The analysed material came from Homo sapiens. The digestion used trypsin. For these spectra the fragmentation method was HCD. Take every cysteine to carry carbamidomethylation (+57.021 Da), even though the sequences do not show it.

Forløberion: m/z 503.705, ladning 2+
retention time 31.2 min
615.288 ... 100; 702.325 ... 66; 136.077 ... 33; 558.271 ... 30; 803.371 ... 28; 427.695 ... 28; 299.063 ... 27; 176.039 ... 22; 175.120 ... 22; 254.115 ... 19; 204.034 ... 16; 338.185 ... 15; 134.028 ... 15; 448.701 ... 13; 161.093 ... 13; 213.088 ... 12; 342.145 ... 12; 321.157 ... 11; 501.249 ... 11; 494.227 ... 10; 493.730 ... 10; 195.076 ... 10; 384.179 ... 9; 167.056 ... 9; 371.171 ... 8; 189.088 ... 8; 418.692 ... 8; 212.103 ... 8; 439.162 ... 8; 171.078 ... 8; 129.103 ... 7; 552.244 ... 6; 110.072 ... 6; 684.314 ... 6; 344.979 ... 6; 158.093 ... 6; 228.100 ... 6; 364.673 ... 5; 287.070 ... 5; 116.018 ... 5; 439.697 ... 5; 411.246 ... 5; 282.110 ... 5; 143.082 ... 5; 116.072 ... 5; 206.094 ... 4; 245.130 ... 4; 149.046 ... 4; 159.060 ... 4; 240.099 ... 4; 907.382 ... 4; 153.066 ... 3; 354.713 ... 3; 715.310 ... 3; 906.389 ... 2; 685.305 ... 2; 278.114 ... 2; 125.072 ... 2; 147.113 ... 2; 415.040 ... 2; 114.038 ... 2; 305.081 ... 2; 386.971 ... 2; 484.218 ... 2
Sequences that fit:
#1 [Carbamyl]-CTSGGYYR	90%
Elemental formula: C41H59N13O15S; Bond coverage: 7 of 7; Order taken from the database: none
Annotated peaks: 136.077: Imm-Y, 158.093: y1-NH3+, 161.093: internal TS-CO, 171.078: internal TS-H2O, 175.120: y1+, 189.088: internal TS, 278.114: internal GGY, 321.157: y2-NH3+, 338.185: y2+, 484.218: y3-NH3+, 501.249: y3+, 558.271: y4+, 615.288: y5+, 684.314: y6-H2O+, 685.305: y6-NH3+, 702.325: y6+, 803.371: y7+